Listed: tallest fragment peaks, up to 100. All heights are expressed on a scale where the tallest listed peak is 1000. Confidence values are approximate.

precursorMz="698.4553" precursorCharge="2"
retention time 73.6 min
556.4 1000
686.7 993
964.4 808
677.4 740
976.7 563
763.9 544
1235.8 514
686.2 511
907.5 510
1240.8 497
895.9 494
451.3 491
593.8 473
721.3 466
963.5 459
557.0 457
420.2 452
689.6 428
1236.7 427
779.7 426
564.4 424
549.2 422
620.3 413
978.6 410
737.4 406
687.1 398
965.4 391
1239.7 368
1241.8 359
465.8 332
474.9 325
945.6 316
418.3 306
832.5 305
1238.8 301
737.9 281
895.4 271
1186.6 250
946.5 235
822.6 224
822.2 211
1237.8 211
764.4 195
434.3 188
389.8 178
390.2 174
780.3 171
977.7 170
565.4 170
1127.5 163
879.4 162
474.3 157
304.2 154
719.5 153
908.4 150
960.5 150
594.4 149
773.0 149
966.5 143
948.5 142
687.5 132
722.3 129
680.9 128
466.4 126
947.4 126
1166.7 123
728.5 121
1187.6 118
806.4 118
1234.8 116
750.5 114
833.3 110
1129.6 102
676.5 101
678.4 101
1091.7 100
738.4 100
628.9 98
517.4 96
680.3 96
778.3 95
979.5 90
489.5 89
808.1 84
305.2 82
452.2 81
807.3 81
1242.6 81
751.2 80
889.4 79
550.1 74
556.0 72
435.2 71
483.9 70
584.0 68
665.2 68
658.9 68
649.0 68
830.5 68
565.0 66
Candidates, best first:
  [+304.2071]-IATELLK[+304.2071] - 90%
Mods: a TMTpro tag on the N-terminus and a TMTpro tag on K7
Chemical formula: C52[13C]14H116N10[15N]4O17
Calculated monoisotopic mass: 1394.8994 Da
Precursor mass error: -2.4 ppm
Cleavages seen: 6 of 6
Precursor neutral mass: 1394.896 Da
Peaks accounted for: {"a1": 390.2, "b1": 418.3, "y1": 451.3, "y1 13C": 452.2, "y2": 564.4, "y3": 677.4, "y3 13C": 678.4, "prec-18(2+)": 689.6, "b4": 719.5, "y4": 806.4, "b5": 832.5, "b5 13C": 833.3, "y5-18": 889.4, "y5": 907.5, "y5 13C": 908.4, "b6": 945.6, "b6 13C": 946.5, "y6": 978.6, "y6 13C": 979.5}

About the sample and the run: The sample comes from Homo sapiens. Experimental condition: material: cultured cells; mixed conditions: mesothelioma patient-derived cell lines 7T, 8T, 13T and healthy primary control cells. Protein digestion was performed with trypsin. Fragmentation was carried out by CID, with Orbitrap Fusion Lumos as the instrument. Fragment masses are of low resolution, good to about 0.5 m/z.